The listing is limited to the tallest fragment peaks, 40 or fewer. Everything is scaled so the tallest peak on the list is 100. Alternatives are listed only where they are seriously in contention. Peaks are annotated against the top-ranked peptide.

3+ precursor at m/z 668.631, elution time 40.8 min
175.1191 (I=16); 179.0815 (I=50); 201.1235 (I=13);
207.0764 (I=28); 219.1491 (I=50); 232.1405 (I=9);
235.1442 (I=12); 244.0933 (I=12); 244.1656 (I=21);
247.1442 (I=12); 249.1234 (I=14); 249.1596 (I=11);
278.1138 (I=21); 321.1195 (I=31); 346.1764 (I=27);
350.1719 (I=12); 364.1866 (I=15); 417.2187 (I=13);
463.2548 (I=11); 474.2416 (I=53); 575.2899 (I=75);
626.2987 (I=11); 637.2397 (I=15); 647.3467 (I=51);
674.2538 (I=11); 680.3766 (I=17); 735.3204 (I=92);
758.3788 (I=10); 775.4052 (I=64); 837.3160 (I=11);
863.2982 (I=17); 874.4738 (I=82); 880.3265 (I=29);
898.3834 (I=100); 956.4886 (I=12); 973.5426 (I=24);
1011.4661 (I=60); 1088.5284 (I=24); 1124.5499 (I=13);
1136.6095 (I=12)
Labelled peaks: 175.1191: y1; 179.0815: a1; 207.0764: b1; 232.1405: y2; 244.0933: int. NE; 321.1195: b2; 417.2187: y4; 474.2416: y5; 575.2899: y6; 637.2397: b5; 735.3204: y7; 863.2982: b7-NH3; 880.3265: b7; 898.3834: y8; 1011.4661: y9; 1124.5499: y10
First choice: (+43.01)-YNMNANEILYC(+57.02)TGGQGR, 80%
Observed mass: 2002.871 Da

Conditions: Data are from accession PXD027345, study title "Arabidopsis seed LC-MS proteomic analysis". The sample derives from Arabidopsis thaliana. Conditions of this sample: strain: Columbia-0; material: germinating seeds; genotype: wild type; extract: total protein, chloroform/methanol precipitation, tryptic digest. Enzyme: trypsin. Mass spectrometer: Q Exactive HF. Fragmentation method: HCD.